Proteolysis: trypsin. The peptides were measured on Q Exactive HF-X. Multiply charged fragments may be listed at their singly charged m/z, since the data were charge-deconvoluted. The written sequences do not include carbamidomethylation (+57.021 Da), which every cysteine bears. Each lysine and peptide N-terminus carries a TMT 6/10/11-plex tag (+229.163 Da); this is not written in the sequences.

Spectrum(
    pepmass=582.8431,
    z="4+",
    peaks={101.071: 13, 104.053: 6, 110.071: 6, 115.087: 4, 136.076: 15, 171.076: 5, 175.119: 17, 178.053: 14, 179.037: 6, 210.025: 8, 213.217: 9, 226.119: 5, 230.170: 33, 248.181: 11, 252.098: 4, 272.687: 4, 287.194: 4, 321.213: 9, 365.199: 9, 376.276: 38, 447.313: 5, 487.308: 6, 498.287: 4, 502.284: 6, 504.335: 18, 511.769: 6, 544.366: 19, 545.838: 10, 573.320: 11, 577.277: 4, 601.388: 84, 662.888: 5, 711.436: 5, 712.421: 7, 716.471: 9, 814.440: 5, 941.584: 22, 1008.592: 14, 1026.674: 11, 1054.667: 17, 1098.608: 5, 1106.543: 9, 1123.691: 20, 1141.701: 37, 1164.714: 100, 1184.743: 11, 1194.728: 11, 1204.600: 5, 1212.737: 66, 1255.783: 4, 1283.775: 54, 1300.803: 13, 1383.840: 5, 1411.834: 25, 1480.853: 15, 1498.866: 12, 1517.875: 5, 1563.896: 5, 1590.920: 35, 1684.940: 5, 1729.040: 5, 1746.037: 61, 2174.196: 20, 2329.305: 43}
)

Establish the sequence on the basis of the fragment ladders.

Precursor record: m/z 582.8431 | charge 4+ | neutral mass 2327.343 Da.

Stepping through the y ions from the C-terminus, beginning from water plus a proton (19.018):
y1 376.276: +357.258 = K(+229.16)
y2 504.335: +128.059 = Q
y3 601.388: +97.053 = P
Intact peptide (MH+) less the final y ion: 1726.96 = unidentified residues

Starting from a proton (1.007), the b series reads from the N-terminus:
b2 716.471: +715.464 = a gap that may be E + K(+229.16), after taking off the terminal +229.16 (this step gives no order)
b4 941.584: +225.113 = a gap that may be P + Q (this step gives no order)
b5 1054.667: +113.083 = L/I
b6 1141.701: +87.034 = S
b7 1212.737: +71.036 = A
b8 1283.775: +71.038 = A
b9 1411.834: +128.059 = Q
b10 1498.866: +87.032 = S

The complement of y 601.388 lies 229.10 from b 1498.866: a gap that may be Q + T (this step gives no order)

That gives (715.464 Da)(225.113 Da)LSAAQS(229.10 Da)PQK; these steps do not settle the rest. L = Leu or Ile.

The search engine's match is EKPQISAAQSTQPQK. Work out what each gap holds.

715.464: (+229.16)-EK(+229.16), 715.463 by calculation
225.113: PQ, 225.111 by calculation
229.10: TQ, 229.106 by calculation
Peptide mass: 2327.342 Da (calculated).

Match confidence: confident, 99%
Matched peaks:
601.388	y3
1212.737	b7
1283.775	b8
376.276	y1
1141.701	b6
230.170	cleaved tag
1411.834	b9
941.584	b4
1123.691	b6-H2O
504.335	y2
1054.667	b5
1480.853	b10-H2O
101.071	Q immonium
1498.866	b10
1194.728	b7-H2O
1184.743	a7
1026.674	a5
716.471	b2
712.421	y4-NH3
487.308	y2-NH3
711.436	y4-H2O
1098.608	y8-H2O
1383.840	a9
226.119	int. PQ
1255.783	a8